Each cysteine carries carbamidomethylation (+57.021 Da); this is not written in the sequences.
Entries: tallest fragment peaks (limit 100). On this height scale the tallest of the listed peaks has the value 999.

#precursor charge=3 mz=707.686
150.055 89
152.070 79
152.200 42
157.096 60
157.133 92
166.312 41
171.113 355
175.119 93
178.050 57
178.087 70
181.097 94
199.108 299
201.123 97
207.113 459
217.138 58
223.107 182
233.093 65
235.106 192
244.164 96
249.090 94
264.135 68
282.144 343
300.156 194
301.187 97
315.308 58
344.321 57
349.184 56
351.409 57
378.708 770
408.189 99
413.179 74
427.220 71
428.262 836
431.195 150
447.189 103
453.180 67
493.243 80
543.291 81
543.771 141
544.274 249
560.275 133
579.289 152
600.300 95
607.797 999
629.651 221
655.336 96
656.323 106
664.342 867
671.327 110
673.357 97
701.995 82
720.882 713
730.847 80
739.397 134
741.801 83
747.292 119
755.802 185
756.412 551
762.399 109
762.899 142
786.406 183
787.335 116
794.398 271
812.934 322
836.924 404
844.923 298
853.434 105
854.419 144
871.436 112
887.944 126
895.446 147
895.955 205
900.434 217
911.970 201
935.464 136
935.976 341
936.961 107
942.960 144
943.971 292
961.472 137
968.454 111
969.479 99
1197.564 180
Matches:
1) YAPTTM[Oxidation]LIGATNN[Deamidated]GRDVGPR (0.98)
Modifications: oxidation on M6 and deamidation on N13; Chemical formula: C89H145N27O31S; Calculated monoisotopic mass: 2120.0321 Da; Bonds covered: 15 of 19; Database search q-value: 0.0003; From protein: Electron transfer flavoprotein FAD-binding domain protein (etfA, E6MI07); Location: 93-112; Precursor neutral mass: 2120.036 Da
Annotation:
157.096: internal VG
171.113: internal IG
175.119: y1
181.097: internal PT-H2O
199.108: internal PT
207.113: a2
235.106: b2
249.090: internal TM[Oxidation]
282.144: internal PTT-H2O
300.156: internal PTT
378.708: y7++
427.220: y8-H2O++
428.262: y4
447.189: internal PTTM[Oxidation]
493.243: y9++
543.291: y5
543.771: y10++
560.275: internal PTTM[Oxidation]L
579.289: y11++
607.797: y12++
629.651: y18+++
655.336: y13-H2O++
664.342: y13++
673.357: internal PTTM[Oxidation]LI
720.882: y14++
756.412: y7
762.399: y15-CH4SO++
762.899: y15-CH4SO++ 13C
794.398: y15++
844.923: y16++
853.434: y8-H2O
854.419: y8-NH3
871.436: y8
895.446: y17++
895.955: y17++ 13C
911.970: y18-CH4SO++
935.464: y18-NH3++
943.971: y18++
968.454: y9-NH3
1197.564: y12-NH3

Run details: Species listed for the study: Anaerostipes caccae and Pseudoramibacter alactolyticus. Sample conditions: material: cells; time: mid-exponential phase. Proteolytic enzyme: trypsin. Spectra were acquired by HCD fragmentation; the instrument was Q Exactive.